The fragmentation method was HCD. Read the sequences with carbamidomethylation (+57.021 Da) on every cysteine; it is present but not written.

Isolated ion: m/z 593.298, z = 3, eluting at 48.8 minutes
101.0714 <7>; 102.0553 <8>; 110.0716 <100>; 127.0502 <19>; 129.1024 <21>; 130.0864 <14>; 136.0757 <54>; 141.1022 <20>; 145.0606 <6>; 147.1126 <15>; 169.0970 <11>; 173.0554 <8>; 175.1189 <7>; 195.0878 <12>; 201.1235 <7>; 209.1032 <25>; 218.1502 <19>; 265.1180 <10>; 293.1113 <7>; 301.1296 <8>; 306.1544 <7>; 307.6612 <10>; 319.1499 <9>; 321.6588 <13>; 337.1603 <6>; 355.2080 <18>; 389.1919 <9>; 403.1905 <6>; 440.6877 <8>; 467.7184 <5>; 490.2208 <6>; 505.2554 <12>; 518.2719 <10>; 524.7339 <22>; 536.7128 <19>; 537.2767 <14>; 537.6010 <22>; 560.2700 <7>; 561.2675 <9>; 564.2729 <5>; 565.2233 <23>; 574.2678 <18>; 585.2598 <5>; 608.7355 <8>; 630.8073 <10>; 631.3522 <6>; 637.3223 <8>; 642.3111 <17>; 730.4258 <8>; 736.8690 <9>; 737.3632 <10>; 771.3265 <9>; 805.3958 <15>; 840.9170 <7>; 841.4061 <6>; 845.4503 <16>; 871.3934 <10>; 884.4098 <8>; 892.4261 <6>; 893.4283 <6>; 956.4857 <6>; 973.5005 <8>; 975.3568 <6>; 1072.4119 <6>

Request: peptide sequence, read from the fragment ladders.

The precursor, m/z 593.298 with charge state 3+, has neutral mass 1776.872 Da.

y series read C-terminus first; origin at water plus a proton (19.018):
y1 147.1126: +128.0948 = K
y2 218.1502: +71.0376 = A
y3 355.2080: +137.0578 = H
y4 518.2719: +163.0639 = Y
y5 631.3522: +113.0803 = L/I
y6 730.4258: +99.0736 = V
y7 845.4503: +115.0245 = D
y8 973.5005: +128.0502 = Q
Remaining mass between the last y ion and MH+: 804.38 = residues left unassigned

Reading from the N-terminal end, the b series starts at a proton (1.007):
b2 169.0970: +168.0897 = possibly A + P (order not shown)
b3 306.1544: +137.0574 = H
b5 505.2554: +199.1010 = possibly A + Q (order not shown)
b6 642.3111: +137.0557 = H

b 642.3111 plus y 973.5005 differs from the neutral mass plus two protons by 163.08 = Y

Sequence with mass gaps: <168.0897>H<199.1010>HYQDVLYHAK. Mass does not tell L from I, so L stands for either.

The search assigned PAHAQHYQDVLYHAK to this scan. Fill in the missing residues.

168.0897 Da is PA, whose residues add up to 168.090.
199.1010 Da is AQ, whose residues add up to 199.096.
The whole peptide comes to 1776.870 Da, against 1776.872 measured.

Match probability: 99%
Marked peaks: 101.0714 immonium Q, 110.0716 immonium H, 129.1024 y(1)-H2O, 130.0864 y(1)-NH3, 136.0757 immonium Y, 141.1022 a(2), 147.1126 y(1), 169.0970 b(2), 201.1235 y(2)-NH3, 209.1032 int(AH), 218.1502 y(2), 301.1296 int(HY), 306.1544 b(3), 321.6588 b(6)^2, 337.1603 int(HAQ), 355.2080 y(3), 403.1905 b(7)^2, 505.2554 b(5), 518.2719 y(4), 524.7339 b(9)^2, 560.2700 y(9)-NH3^2, 574.2678 b(10)^2, 630.8073 b(11)^2, 631.3522 y(5), 637.3223 y(10)^2, 642.3111 b(6), 730.4258 y(6), 736.8690 y(12)^2, 805.3958 y(13)^2, 840.9170 y(14)^2, 845.4503 y(7), 956.4857 y(8)-NH3, 973.5005 y(8)